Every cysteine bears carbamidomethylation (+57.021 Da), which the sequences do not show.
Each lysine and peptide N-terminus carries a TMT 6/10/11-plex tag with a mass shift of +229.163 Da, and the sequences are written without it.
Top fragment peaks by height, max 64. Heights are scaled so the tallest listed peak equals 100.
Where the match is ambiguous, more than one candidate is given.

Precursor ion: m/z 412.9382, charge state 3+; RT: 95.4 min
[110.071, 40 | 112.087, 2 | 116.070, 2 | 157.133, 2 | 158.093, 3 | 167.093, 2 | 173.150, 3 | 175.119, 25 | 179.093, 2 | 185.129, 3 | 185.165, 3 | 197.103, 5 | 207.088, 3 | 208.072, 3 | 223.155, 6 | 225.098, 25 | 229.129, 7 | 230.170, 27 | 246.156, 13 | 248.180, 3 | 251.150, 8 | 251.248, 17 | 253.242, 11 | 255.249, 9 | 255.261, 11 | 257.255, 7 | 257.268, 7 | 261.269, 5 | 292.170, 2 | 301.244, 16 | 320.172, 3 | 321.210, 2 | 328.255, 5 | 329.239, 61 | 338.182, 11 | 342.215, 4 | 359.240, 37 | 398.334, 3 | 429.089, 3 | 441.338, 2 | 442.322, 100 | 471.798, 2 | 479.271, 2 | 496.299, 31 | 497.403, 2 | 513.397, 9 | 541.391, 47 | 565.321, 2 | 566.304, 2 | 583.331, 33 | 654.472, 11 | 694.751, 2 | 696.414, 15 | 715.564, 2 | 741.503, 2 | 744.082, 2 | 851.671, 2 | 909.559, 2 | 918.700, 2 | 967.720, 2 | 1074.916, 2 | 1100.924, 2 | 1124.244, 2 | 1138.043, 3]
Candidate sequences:
1. VLVLSHLAR, probability 0.99
Elemental formula: C54[13C]4H102N15[15N]O13 | Monoisotopic mass: 1235.7917 Da | Bond coverage: 8 of 8 | Measured neutral mass: 1235.793 Da | Order taken from the database: none
Annotated peaks:
442.322: b2
329.239: b1
541.391: b3
110.071: Imm-H
359.240: y3
583.331: y5
496.299: y4
230.170: cleaved tag
225.098: int SH
175.119: y1
301.244: a1
696.414: y6
246.156: y2
654.472: b4
338.182: int LSH
513.397: a3
251.150: int HL
229.129: y2-17
223.155: int HL-28
197.103: int SH-28
342.215: y3-17
158.093: y1-17
207.088: int SH-18
185.129: int LA
320.172: int LSH-18
565.321: y5-18
479.271: y4-17
741.503: b5
566.304: y5-17
157.133: int LA-28
292.170: y5(2+)
112.087: Imm-R-17

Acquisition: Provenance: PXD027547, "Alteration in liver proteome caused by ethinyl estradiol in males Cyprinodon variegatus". The sample was taken from Cyprinodon variegatus. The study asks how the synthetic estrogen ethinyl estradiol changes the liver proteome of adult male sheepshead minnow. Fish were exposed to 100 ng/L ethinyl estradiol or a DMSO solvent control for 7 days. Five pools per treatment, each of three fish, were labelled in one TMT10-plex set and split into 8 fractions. The sample: run type: fraction series; material: liver; sex: male; TMT mix: 5 ethinyl estradiol 100 ng/L pools and 5 solvent control (DMSO) pools; time: 7 days exposure. Enzyme used for proteolysis: trypsin. Tandem mass spectra were obtained on LTQ Orbitrap Elite.